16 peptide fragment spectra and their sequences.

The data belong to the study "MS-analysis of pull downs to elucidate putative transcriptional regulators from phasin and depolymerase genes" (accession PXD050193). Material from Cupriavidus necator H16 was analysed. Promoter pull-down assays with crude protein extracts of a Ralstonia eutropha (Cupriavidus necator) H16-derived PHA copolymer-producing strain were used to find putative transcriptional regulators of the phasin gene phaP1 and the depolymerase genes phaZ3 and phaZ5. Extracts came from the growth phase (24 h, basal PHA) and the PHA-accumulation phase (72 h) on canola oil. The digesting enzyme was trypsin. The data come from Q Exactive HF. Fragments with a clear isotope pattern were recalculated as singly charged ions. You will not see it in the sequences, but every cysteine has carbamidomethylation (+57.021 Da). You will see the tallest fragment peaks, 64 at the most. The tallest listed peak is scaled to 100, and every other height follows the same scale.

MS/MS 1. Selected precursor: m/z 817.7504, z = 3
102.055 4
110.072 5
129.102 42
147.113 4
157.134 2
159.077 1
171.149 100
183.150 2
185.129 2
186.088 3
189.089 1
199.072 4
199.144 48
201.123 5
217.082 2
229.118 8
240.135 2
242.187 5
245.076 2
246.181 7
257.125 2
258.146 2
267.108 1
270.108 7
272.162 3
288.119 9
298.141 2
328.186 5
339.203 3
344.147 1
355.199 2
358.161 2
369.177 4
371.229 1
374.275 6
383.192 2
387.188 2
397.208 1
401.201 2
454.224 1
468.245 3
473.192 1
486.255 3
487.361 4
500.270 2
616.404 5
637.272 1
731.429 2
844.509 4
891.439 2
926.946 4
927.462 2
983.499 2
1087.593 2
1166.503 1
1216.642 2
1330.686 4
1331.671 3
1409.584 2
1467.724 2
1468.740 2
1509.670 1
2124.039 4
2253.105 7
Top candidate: VVESAIANAEHNEGADIDELKVK (0.99)
Error: +0.2 ppm; Cleavages seen: 16 of 22; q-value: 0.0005
Fragment annotation: [(171.15, "a(2)"), (199.14, "b(2)"), (129.10, "y(1)-H2O"), (288.12, "ESA internal"), (229.12, "VE internal"), (2253.11, "y(21)"), (270.11, "ESA-H2O internal"), (246.18, "y(2)"), (374.28, "y(3)"), (328.19, "b(3)"), (201.12, "VE-CO internal"), (242.19, "LK internal"), (616.40, "y(5)"), (110.07, "imm H"), (199.07, "ES-H2O internal"), (487.36, "y(4)"), (844.51, "y(7)"), (147.11, "y(1)"), (102.06, "imm E"), (1330.69, "y(12)"), (2124.04, "y(20)"), (926.95, "y(17)²⁺"), (486.26, "b(5)"), (186.09, "AN internal"), (468.25, "b(5)-H2O"), (272.16, "SAI internal"), (1468.74, "y(13)+i"), (185.13, "AI internal"), (891.44, "y(16)²⁺"), (731.43, "y(6)"), (1087.59, "y(10)"), (387.19, "VESA internal"), (401.20, "ESAI internal"), (1216.64, "y(11)"), (983.50, "y(18)²⁺"), (245.08, "DE internal"), (358.16, "IDE internal"), (217.08, "ES internal"), (157.13, "AI-CO internal"), (257.13, "ANA internal"), (1467.72, "y(13)"), (397.21, "b(4)-H2O"), (159.08, "SA internal"), (344.15, "DID internal"), (371.23, "ELK internal"), (267.11, "EH internal")]

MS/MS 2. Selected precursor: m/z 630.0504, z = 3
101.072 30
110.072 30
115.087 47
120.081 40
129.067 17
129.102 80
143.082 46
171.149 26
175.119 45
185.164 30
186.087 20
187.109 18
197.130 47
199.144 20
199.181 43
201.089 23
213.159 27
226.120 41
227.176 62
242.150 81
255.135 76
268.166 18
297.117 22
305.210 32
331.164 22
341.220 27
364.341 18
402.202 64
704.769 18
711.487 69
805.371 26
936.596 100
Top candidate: AAVVLIEQGAPQPIVVKR (0.90)
Error: -0.6 ppm; Cleavages seen: 6 of 17; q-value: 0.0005
Fragment annotation: [(936.60, "y(8)"), (242.15, "b(3)"), (711.49, "y(6)"), (115.09, "a(2)"), (143.08, "b(2)"), (175.12, "y(1)"), (226.12, "GAP internal"), (101.07, "imm Q"), (341.22, "b(4)")]

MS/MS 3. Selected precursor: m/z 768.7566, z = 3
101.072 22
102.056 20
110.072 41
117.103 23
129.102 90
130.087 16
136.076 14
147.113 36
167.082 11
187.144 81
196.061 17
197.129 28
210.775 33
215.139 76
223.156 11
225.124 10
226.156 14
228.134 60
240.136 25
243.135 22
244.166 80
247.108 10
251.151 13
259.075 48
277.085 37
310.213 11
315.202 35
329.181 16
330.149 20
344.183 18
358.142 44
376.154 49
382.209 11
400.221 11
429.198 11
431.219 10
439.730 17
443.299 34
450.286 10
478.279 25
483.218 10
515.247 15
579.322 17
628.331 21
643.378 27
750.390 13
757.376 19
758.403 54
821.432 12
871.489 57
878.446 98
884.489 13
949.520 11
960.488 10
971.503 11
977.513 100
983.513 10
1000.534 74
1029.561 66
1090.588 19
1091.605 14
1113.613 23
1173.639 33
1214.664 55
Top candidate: VQLHTNQGVITIELDAEKAPK (0.99)
Error: -0.2 ppm; Cleavages seen: 16 of 20; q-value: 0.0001
Fragment annotation: [(977.51, "b(9)"), (878.45, "b(8)"), (129.10, "y(1)-H2O"), (187.14, "IT-CO internal"), (244.17, "y(2)"), (215.14, "IT internal"), (1000.53, "y(9)"), (228.13, "b(2)"), (871.49, "y(8)"), (1214.66, "y(11)"), (758.40, "y(7)"), (110.07, "imm H"), (147.11, "y(1)"), (315.20, "y(3)"), (443.30, "y(4)"), (1173.64, "b(11)-H2O"), (197.13, "IT-H2O internal"), (643.38, "y(6)"), (478.28, "b(4)"), (1113.61, "y(10)"), (243.14, "IE internal"), (101.07, "imm Q"), (102.06, "imm E"), (1090.59, "b(10)"), (344.18, "TIE internal"), (439.73, "b(8)²⁺"), (579.32, "b(5)"), (329.18, "AEK internal"), (130.09, "y(1)-NH3"), (226.16, "y(2)-H2O"), (251.15, "LH internal"), (821.43, "b(7)"), (429.20, "ELDA internal"), (949.52, "a(9)"), (223.16, "LH-CO internal"), (400.22, "AEKA internal"), (983.51, "y(9)-NH3"), (960.49, "b(9)-NH3"), (225.12, "IE-H2O internal"), (431.22, "b(8)-NH3²⁺")]

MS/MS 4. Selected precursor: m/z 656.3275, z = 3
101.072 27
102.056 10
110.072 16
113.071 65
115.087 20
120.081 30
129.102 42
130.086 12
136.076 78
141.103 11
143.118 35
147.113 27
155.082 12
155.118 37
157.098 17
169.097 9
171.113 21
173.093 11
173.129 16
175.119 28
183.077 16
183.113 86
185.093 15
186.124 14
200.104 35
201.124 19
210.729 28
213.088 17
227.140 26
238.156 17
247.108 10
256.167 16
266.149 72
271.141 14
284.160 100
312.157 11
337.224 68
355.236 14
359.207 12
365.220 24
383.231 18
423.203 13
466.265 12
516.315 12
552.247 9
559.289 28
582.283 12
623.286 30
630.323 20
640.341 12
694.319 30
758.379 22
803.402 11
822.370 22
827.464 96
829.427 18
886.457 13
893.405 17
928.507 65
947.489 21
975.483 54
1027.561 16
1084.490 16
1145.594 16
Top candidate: EGRPSIYTAVAQAAETM[Oxidation]R (0.99)
Error: +1.4 ppm; Cleavages seen: 10 of 17; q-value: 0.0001
Fragment annotation: [(136.08, "imm Y"), (975.48, "b(9)"), (623.29, "y(5)"), (694.32, "y(6)"), (175.12, "y(1)"), (101.07, "imm Q"), (822.37, "y(7)"), (758.38, "y(7)-CH4SO"), (947.49, "a(9)"), (630.32, "y(6)-CH4SO"), (893.41, "y(8)"), (1145.59, "b(11)"), (271.14, "AQA internal"), (886.46, "b(8)-H2O"), (423.20, "y(3)"), (640.34, "b(6)"), (803.40, "b(7)"), (312.16, "b(6)-NH3²⁺"), (102.06, "a(1)"), (552.25, "y(4)")]

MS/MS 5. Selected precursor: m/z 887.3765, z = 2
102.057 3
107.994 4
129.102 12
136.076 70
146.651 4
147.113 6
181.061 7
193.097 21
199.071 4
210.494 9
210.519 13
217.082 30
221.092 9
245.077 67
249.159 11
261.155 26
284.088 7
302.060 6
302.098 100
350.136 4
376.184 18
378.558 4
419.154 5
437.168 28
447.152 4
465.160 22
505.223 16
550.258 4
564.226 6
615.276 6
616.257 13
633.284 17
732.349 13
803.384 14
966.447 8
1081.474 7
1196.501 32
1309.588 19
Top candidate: DEGYIDDYAVQEDGGK (0.99)
Error: +0.4 ppm; Cleavages seen: 13 of 15; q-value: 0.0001
Fragment annotation: [(302.10, "b(3)"), (136.08, "imm Y"), (245.08, "b(2)"), (1196.50, "y(11)"), (217.08, "a(2)"), (437.17, "a(4)"), (261.16, "y(3)"), (465.16, "b(4)"), (193.10, "GY-CO internal"), (1309.59, "y(12)"), (376.18, "y(4)"), (633.28, "y(6)"), (505.22, "y(5)"), (803.38, "y(8)"), (616.26, "y(6)-NH3"), (732.35, "y(7)"), (129.10, "y(1)-H2O"), (221.09, "GY internal"), (966.45, "y(9)"), (284.09, "b(3)-H2O"), (1081.47, "y(10)"), (615.28, "y(6)-H2O"), (147.11, "y(1)"), (350.14, "EGY internal"), (447.15, "b(4)-H2O")]

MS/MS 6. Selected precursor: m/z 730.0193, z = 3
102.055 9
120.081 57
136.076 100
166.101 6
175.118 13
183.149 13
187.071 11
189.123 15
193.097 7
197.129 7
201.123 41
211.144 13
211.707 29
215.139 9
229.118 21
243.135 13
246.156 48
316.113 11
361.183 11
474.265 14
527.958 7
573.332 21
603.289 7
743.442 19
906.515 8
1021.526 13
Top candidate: DIAEGEELFYDYGLVIDAR (0.99)
Error: -0.5 ppm; Cleavages seen: 9 of 18; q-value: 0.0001
Fragment annotation: [(136.08, "imm Y"), (120.08, "imm F"), (246.16, "y(2)"), (201.12, "a(2)"), (573.33, "y(5)"), (229.12, "b(2)"), (743.44, "y(7)"), (474.27, "y(4)"), (1021.53, "y(9)"), (175.12, "y(1)"), (243.14, "EL internal"), (361.18, "y(3)"), (316.11, "EGE internal"), (187.07, "EG internal"), (102.06, "imm E"), (215.14, "EL-CO internal"), (906.52, "y(8)")]

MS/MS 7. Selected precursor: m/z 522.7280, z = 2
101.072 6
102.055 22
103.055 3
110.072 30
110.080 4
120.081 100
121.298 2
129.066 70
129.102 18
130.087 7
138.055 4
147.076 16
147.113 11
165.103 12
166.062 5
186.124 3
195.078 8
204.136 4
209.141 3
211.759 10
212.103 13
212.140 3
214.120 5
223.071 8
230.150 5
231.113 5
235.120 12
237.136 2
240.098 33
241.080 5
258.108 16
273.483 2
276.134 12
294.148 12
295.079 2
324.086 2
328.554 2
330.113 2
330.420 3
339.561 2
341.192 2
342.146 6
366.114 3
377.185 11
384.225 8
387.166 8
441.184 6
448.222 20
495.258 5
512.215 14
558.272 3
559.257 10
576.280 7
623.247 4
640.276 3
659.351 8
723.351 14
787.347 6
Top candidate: EQFQAM[Oxidation]M[Oxidation]K (0.99)
Error: -0.1 ppm; Cleavages seen: 6 of 7; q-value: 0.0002
Fragment annotation: [(120.08, "imm F"), (240.10, "b(2)-H2O"), (102.06, "a(1)"), (448.22, "y(4)-CH4SO"), (129.10, "y(1)-H2O"), (258.11, "b(2)"), (512.22, "y(4)"), (723.35, "y(6)-CH4SO"), (276.13, "QF internal"), (294.15, "y(2)"), (147.11, "y(1)"), (377.19, "a(3)"), (387.17, "b(3)-H2O"), (576.28, "y(5)-CH4SO"), (130.09, "y(1)-NH3"), (787.35, "y(6)"), (441.18, "y(3)"), (101.07, "imm Q"), (241.08, "b(2)-NH3"), (230.15, "y(2)-CH4SO"), (623.25, "y(5)-NH3"), (640.28, "y(5)"), (366.11, "AM[Oxidation]M[Oxidation] internal"), (295.08, "M[Oxidation]M[Oxidation] internal")]

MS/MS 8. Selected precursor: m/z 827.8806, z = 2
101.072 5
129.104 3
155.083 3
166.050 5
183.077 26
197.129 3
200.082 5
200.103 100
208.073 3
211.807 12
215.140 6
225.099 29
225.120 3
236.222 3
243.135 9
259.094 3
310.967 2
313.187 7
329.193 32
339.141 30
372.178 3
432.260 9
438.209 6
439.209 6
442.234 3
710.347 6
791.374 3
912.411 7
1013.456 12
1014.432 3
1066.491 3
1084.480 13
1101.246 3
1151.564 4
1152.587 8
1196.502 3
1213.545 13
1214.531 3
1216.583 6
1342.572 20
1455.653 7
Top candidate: AQIEEATSDYDREK (0.99)
Error: -0.9 ppm; Cleavages seen: 8 of 13; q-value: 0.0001
Fragment annotation: [(200.10, "b(2)"), (183.08, "b(2)-NH3"), (1342.57, "y(11)"), (1213.55, "y(10)"), (1084.48, "y(9)"), (1013.46, "y(8)"), (243.14, "IE internal"), (432.26, "y(3)"), (313.19, "b(3)"), (1455.65, "y(12)"), (912.41, "y(7)"), (710.35, "y(5)"), (215.14, "IE-CO internal"), (101.07, "imm Q"), (442.23, "b(4)"), (129.10, "y(1)-H2O"), (1196.50, "y(10)-NH3"), (259.09, "EE internal"), (372.18, "IEE internal"), (1066.49, "y(9)-H2O")]

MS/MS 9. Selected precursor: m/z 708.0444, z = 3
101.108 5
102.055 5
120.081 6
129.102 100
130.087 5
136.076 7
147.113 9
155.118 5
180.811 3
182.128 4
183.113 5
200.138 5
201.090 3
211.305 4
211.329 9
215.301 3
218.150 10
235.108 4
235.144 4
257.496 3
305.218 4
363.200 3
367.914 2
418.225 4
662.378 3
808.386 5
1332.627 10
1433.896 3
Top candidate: KAYVSLKPGQEINFEAEAK (0.90)
Error: +0.4 ppm; Cleavages seen: 8 of 18; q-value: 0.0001
Fragment annotation: [(129.10, "y(1)-H2O"), (1332.63, "y(12)"), (218.15, "y(2)"), (147.11, "y(1)"), (136.08, "imm Y"), (120.08, "imm F"), (808.39, "y(7)"), (130.09, "y(1)-NH3"), (183.11, "b(2)-NH3"), (101.11, "a(1)"), (200.14, "b(2)"), (102.06, "imm E"), (418.23, "y(4)"), (182.13, "b(2)-H2O"), (662.38, "b(6)"), (363.20, "b(3)")]

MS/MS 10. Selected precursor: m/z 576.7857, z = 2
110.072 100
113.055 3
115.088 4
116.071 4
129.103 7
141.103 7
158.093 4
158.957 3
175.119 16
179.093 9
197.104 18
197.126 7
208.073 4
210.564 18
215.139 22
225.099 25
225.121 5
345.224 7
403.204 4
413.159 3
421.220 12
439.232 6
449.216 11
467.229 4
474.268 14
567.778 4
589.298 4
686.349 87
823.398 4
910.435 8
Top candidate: ELSHPDEAVR (0.99)
Error: -0.2 ppm; Cleavages seen: 7 of 9; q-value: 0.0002
Fragment annotation: [(110.07, "imm H"), (686.35, "y(6)"), (225.10, "SH internal"), (215.14, "a(2)"), (197.10, "SH-CO internal"), (175.12, "y(1)"), (474.27, "y(4)"), (449.22, "b(4)-H2O"), (910.44, "y(8)"), (345.22, "y(3)"), (439.23, "a(4)"), (225.12, "b(2)-H2O"), (567.78, "precursor-H2O²⁺"), (823.40, "y(7)"), (403.20, "y(7)-H2O²⁺"), (467.23, "b(4)"), (158.09, "y(1)-NH3"), (589.30, "y(5)")]

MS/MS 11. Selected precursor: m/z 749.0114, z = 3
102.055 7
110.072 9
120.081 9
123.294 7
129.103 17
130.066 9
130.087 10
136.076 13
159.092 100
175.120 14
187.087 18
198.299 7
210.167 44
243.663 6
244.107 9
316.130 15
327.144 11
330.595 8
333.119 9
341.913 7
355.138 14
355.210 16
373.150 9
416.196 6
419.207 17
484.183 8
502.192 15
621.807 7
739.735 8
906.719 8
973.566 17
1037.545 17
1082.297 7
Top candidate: EGWEVQTCAM[Oxidation]PGITHIPM[Oxidation]R (0.90)
Error: -0.1 ppm; Cleavages seen: 5 of 18; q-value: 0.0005
Fragment annotation: [(159.09, "imm W"), (1037.55, "y(9)"), (419.21, "y(3)"), (355.21, "y(3)-CH4SO"), (502.19, "b(4)"), (316.13, "WE internal"), (355.14, "b(3)-H2O"), (175.12, "y(1)"), (373.15, "b(3)"), (244.11, "GW internal"), (110.07, "imm H"), (484.18, "b(4)-H2O"), (102.06, "a(1)")]

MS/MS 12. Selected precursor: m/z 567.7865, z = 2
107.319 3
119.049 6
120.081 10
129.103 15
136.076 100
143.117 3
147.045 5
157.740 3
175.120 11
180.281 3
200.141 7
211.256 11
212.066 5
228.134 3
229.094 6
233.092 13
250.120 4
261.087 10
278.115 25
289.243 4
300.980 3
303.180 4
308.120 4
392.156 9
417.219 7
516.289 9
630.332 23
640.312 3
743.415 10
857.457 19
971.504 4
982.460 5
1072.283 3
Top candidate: YNNINVNQR (0.99)
Error: +0.6 ppm; Cleavages seen: 8 of 8; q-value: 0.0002
Fragment annotation: [(136.08, "imm Y"), (278.12, "b(2)"), (630.33, "y(5)"), (857.46, "y(7)"), (175.12, "y(1)"), (743.42, "y(6)"), (261.09, "b(2)-NH3"), (392.16, "b(3)"), (516.29, "y(4)"), (417.22, "y(3)"), (200.14, "NI-CO internal"), (229.09, "NN internal"), (971.50, "y(8)"), (250.12, "a(2)"), (303.18, "y(2)"), (228.13, "NI internal")]

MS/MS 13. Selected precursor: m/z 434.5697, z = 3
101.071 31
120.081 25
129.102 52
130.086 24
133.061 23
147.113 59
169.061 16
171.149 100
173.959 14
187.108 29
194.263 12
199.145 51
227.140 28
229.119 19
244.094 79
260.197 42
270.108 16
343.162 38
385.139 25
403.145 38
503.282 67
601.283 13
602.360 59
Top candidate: VVEGTDVVDQIK (0.99)
Error: -0.1 ppm; Cleavages seen: 5 of 11; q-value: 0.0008
Fragment annotation: [(171.15, "a(2)"), (244.09, "DQ internal"), (503.28, "y(4)"), (147.11, "y(1)"), (129.10, "y(1)-H2O"), (199.15, "b(2)"), (260.20, "y(2)"), (343.16, "VDQ internal"), (403.15, "EGTD internal"), (101.07, "imm Q"), (130.09, "y(1)-NH3"), (229.12, "VE internal"), (601.28, "b(6)")]

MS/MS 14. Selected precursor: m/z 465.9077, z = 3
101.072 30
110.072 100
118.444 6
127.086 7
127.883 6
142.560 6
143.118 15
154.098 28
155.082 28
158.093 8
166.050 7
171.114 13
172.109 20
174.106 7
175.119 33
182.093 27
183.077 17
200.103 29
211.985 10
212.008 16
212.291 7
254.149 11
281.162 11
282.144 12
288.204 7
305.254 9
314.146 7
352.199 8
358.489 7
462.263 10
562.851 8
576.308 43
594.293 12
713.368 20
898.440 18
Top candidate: QAVAQNAHNSSLR (0.99)
Error: -0.1 ppm; Cleavages seen: 7 of 12; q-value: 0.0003
Fragment annotation: [(110.07, "imm H"), (576.31, "y(5)"), (175.12, "y(1)"), (101.07, "a(1)"), (200.10, "b(2)"), (182.09, "b(2)-H2O"), (172.11, "a(2)"), (713.37, "y(6)"), (898.44, "y(8)"), (183.08, "b(2)-NH3"), (143.12, "AV-CO internal"), (171.11, "AV internal"), (594.29, "b(6)-H2O"), (282.14, "b(3)-NH3"), (281.16, "b(3)-H2O"), (462.26, "y(4)"), (352.20, "b(4)-H2O"), (158.09, "y(1)-NH3"), (314.15, "AQN internal"), (288.20, "y(2)")]

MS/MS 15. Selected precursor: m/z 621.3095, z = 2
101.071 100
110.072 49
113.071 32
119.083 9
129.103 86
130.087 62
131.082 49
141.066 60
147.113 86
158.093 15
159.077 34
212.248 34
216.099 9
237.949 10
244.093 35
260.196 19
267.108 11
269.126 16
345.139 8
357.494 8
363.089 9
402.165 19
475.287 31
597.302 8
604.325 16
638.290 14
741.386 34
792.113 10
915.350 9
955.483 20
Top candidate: GTQDVHETNLK (0.99)
Error: -0.3 ppm; Cleavages seen: 8 of 10; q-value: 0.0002
Fragment annotation: [(101.07, "imm Q"), (147.11, "y(1)"), (129.10, "y(1)-H2O"), (130.09, "y(1)-NH3"), (141.07, "b(2)-H2O"), (110.07, "imm H"), (131.08, "a(2)"), (244.09, "QD internal"), (159.08, "b(2)"), (741.39, "y(6)"), (475.29, "y(4)"), (955.48, "y(8)"), (260.20, "y(2)"), (402.17, "b(4)"), (604.33, "y(5)"), (269.13, "b(3)-H2O"), (638.29, "b(6)"), (267.11, "HE internal"), (216.10, "TN internal"), (345.14, "TQD internal")]

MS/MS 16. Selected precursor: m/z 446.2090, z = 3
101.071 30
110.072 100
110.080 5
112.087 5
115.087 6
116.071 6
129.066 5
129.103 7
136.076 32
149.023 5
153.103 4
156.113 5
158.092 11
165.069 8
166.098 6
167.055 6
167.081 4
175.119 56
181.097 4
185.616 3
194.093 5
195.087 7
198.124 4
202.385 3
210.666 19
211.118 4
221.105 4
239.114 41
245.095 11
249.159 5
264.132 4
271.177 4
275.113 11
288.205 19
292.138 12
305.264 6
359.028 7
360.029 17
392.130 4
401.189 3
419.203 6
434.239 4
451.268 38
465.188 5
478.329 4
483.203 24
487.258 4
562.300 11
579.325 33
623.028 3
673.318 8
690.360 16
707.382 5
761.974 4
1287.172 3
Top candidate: HTPM[Oxidation]M[Oxidation]QQYLR (0.99)
Error: -0.9 ppm; Cleavages seen: 7 of 9; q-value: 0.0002
Fragment annotation: [(110.07, "imm H"), (175.12, "y(1)"), (239.11, "b(2)"), (451.27, "y(3)"), (579.33, "y(4)"), (136.08, "imm Y"), (101.07, "imm Q"), (483.20, "b(4)"), (288.21, "y(2)"), (690.36, "y(5)-NH3"), (245.10, "PM[Oxidation] internal"), (158.09, "y(1)-NH3"), (562.30, "y(4)-NH3"), (419.20, "y(6)-NH3²⁺"), (707.38, "y(5)"), (465.19, "b(4)-H2O"), (112.09, "imm R-NH3"), (211.12, "a(2)"), (392.13, "PM[Oxidation]M[Oxidation] internal"), (221.11, "b(2)-H2O"), (434.24, "y(3)-NH3"), (271.18, "y(2)-NH3")]